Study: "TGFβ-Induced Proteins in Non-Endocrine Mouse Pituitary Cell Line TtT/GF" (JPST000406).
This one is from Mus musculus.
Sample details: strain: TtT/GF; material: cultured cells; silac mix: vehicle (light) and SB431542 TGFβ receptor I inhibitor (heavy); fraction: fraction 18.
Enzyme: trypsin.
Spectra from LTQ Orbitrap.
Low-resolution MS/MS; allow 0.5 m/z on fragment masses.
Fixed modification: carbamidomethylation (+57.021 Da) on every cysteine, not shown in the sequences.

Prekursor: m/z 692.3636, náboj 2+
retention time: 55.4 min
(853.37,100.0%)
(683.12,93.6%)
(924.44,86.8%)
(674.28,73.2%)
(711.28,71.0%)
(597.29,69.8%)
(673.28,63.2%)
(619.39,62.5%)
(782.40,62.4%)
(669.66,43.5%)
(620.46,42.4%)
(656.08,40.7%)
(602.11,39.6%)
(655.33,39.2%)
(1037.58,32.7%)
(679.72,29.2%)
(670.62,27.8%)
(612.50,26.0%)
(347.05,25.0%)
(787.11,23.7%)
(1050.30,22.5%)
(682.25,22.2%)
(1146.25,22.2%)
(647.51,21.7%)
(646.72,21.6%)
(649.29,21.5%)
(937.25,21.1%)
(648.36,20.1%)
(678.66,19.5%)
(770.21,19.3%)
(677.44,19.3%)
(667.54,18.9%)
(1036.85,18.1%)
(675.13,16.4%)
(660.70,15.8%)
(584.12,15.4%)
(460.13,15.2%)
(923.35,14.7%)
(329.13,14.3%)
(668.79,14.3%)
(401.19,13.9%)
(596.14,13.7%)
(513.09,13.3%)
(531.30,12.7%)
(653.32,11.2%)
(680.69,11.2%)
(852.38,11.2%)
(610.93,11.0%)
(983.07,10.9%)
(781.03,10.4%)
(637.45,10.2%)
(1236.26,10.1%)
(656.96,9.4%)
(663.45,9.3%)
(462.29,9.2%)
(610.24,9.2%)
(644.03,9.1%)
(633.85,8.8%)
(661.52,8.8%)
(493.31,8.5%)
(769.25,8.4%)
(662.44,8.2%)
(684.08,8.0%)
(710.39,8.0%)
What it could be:
- CSVLAAANPVYGR[Label:13C(6)], probability 0.99
Mods: a heavy SILAC label on R13; Molecular formula: C53[13C]6H96N18O18S; Bond coverage: 8 of 12; From protein: DNA replication licensing factor MCM3 (Mcm3, P25206); Location: 446-458; Order taken from the database: S2-V3, P9-V10, Y11-R13
Peaks accounted for: 329.13 (b3-H2O) | 347.05 (b3) | 401.19 (y3) | 460.13 (b4) | 513.09 (b5-H2O) | 531.30 (b5) | 584.12 (b6-H2O) | 597.29 (y5) | 602.11 (b6) | 612.50 (y12++) | 655.33 (b7-H2O) | 673.28 (b7) | 683.12 (precursor-H2O++) | 711.28 (y6) | 769.25 (b8-H2O) | 770.21 (b8-NH3) | 782.40 (y7) | 853.37 (y8) | 924.44 (y9) | 1037.58 (y10)